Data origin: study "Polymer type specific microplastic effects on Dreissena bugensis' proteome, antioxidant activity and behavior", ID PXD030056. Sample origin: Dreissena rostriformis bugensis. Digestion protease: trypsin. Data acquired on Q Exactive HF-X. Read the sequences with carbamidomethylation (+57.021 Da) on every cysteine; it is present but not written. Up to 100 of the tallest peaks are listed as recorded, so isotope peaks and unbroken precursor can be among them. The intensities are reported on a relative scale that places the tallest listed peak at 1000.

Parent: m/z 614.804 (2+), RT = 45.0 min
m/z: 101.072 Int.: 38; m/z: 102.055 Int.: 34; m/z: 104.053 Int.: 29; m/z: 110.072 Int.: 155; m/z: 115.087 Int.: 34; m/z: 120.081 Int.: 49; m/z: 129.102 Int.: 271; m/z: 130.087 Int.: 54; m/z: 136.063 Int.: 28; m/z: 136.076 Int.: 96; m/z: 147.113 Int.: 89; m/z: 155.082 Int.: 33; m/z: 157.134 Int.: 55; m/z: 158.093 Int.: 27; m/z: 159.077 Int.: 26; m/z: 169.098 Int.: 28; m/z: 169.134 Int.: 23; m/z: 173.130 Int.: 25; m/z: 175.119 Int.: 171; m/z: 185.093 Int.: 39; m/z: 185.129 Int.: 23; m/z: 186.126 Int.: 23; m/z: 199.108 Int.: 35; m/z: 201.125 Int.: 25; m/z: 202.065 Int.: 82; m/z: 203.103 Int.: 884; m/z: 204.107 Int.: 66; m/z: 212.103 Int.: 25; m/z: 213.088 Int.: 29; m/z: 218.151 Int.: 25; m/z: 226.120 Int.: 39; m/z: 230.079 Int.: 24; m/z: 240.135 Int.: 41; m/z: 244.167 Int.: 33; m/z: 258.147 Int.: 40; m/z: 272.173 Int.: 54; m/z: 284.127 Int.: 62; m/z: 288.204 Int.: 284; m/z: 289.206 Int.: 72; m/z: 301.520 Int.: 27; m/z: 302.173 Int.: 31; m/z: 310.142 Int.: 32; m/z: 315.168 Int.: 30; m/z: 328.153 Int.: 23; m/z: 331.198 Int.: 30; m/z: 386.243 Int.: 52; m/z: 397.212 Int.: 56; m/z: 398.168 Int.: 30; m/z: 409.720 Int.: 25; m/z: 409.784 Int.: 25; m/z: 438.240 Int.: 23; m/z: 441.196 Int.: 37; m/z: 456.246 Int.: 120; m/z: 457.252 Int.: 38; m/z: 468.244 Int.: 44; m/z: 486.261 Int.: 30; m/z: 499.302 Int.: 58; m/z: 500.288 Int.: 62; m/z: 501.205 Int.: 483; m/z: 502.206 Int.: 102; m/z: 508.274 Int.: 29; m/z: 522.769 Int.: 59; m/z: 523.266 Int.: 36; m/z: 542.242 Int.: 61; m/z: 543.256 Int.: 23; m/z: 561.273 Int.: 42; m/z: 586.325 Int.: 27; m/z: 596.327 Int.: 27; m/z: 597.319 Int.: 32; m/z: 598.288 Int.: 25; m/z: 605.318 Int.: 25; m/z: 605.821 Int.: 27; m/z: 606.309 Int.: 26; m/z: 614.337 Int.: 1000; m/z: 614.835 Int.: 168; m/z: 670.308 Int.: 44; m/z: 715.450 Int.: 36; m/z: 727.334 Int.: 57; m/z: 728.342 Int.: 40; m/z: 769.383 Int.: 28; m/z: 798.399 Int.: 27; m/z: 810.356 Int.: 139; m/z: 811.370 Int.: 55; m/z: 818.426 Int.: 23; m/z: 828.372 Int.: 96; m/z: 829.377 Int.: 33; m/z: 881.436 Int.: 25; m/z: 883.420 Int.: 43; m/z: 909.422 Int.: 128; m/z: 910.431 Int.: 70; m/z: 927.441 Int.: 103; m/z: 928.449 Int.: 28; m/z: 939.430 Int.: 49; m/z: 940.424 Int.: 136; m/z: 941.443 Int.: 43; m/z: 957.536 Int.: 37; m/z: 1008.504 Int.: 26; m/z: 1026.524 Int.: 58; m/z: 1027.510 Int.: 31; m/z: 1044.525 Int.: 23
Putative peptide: MATHTQGTVVPS
Confidence: 0.99
Elemental formula: C51H85N15O18S | Calculated monoisotopic mass: 1227.5918 Da | Share of listed intensity explained: 30% | Bonds covered: 7 of 11 | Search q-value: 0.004 | Cleavage: one end was not made by the enzyme | Residues the ladder does not order: M1-H4, P11-S12
Fragment matches:
ion	m/z
imm. Q	101.072
imm. M	104.053
imm. H	110.072
y2-H2O	185.093
y2	203.103
y2+i	204.107
internal-GTV-H2O	240.135
internal-GTV	258.147
y3	302.173
b4	441.196
b5	542.242
b6	670.308
b7	727.334
b7+i	728.342
b8-H2O	810.356
b8	828.372
b8+i	829.377
b9-H2O	909.422
b9-H2O+i	910.431
b9	927.441
b9+i	928.449
b10-H2O	1008.504
b10	1026.524